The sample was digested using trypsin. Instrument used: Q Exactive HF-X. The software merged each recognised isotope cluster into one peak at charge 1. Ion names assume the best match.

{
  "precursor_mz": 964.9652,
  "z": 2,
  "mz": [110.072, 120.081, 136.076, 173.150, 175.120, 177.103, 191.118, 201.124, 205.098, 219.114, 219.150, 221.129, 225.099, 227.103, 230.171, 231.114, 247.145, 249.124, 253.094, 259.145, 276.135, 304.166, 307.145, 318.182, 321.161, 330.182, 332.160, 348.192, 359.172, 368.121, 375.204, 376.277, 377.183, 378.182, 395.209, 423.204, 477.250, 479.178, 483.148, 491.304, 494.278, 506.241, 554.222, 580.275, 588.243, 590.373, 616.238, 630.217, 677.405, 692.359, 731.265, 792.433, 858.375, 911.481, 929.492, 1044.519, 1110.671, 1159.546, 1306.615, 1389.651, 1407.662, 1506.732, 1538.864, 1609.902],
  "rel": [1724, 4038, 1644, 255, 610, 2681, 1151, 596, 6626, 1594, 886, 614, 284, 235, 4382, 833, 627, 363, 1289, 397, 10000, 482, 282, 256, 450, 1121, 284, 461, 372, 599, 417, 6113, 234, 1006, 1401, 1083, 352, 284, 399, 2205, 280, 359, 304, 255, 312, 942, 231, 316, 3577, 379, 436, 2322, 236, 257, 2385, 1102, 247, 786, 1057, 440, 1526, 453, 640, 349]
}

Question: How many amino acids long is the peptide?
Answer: The peptide has 15 residues.

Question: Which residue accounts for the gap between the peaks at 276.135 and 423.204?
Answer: The peaks are 147.069 apart, matching phenylalanine (F) with residue mass 147.068.

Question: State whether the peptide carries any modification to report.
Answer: Yes, report a TMT 6/10/11-plex tag on K15.

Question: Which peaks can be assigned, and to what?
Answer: Imm-H at 110.072 | Imm-F at 120.081 | a2+ at 177.103 | internal FA-CO at 191.118 | internal VT at 201.124 | b2+ at 205.098 | internal FA at 219.114 | internal FV-CO at 219.150 | internal TF-CO at 221.129 | internal DH-CO at 225.099 | intact tag at 230.171 | internal TF-H2O at 231.114 | internal FV at 247.145 | internal TF at 249.124 | internal DH at 253.094 | b3+ at 276.135 | internal AFV at 318.182 | internal FVT-H2O at 330.182 | internal FVT at 348.192 | internal DDH at 368.121 | y1+ at 376.277 | a4+ at 395.209 | b4+ at 423.204 | internal TFDD at 479.178 | internal DDHD at 483.148 | y2+ at 491.304 | y8++ at 580.275 | y3+ at 590.373 | y4+ at 677.405 | y5+ at 792.433 | y6-H2O+ at 911.481 | y6+ at 929.492 | y7+ at 1044.519 | y8+ at 1159.546 | y9+ at 1306.615 | y10-H2O+ at 1389.651 | y10+ at 1407.662 | y11+ at 1506.732

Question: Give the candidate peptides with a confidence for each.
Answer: GFAFVTFDDHDSVDK[TMT6plex] [0.99]

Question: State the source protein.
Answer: Heterogeneous nuclear ribonucleoprotein A1 (HNRNPA1, P09651), residues 147 to 161; number of other genes with the same peptide: 2.

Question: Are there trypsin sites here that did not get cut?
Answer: None.

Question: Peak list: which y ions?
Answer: y1, y2, y3, y4, y5, y6, y7, y8, y9, y10 and y11.